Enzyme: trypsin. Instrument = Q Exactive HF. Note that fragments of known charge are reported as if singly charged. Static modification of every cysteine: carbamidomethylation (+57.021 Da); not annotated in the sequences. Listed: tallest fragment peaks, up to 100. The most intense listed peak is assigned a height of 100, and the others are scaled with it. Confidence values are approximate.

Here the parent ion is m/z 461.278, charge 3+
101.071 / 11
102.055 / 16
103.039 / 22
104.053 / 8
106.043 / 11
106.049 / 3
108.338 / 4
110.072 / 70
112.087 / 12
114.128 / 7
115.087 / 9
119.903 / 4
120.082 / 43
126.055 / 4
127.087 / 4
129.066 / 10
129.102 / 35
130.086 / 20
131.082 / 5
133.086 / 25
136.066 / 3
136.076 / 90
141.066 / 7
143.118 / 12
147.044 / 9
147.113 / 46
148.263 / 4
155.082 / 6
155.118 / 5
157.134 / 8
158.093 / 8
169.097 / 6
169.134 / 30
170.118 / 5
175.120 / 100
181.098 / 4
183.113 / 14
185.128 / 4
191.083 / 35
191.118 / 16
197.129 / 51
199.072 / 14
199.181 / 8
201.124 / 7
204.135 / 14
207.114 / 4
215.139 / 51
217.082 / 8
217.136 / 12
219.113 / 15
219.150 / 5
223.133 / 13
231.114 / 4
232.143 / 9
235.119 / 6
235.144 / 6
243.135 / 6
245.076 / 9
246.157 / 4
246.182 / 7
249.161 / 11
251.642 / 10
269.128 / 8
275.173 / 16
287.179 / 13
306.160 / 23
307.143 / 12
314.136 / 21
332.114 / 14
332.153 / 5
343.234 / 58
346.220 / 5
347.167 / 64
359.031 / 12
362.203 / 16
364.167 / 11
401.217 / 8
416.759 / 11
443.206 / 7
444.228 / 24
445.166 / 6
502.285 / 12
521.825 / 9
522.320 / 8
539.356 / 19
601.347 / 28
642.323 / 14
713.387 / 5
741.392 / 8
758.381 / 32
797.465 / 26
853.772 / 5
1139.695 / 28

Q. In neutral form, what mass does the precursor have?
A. Neutral mass: 1380.812 Da; formula: (m/z − 1.00728) × 3.

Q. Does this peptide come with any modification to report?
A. The answer is no.

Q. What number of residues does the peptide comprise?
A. 13 residues.

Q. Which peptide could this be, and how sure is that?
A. ELPPLHGVPVPVK
Match confidence: 99%
Runners-up: none found

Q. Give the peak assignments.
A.
102.06  a1
110.07  imm(H)
129.10  y1-18
130.09  y1-17
147.11  y1
215.14  a2
243.14  b2
246.18  y2
343.23  y3
416.76  y8(2+)
521.83  y10(2+)
539.36  y5
601.35  internal PPLHGV
1139.70  y11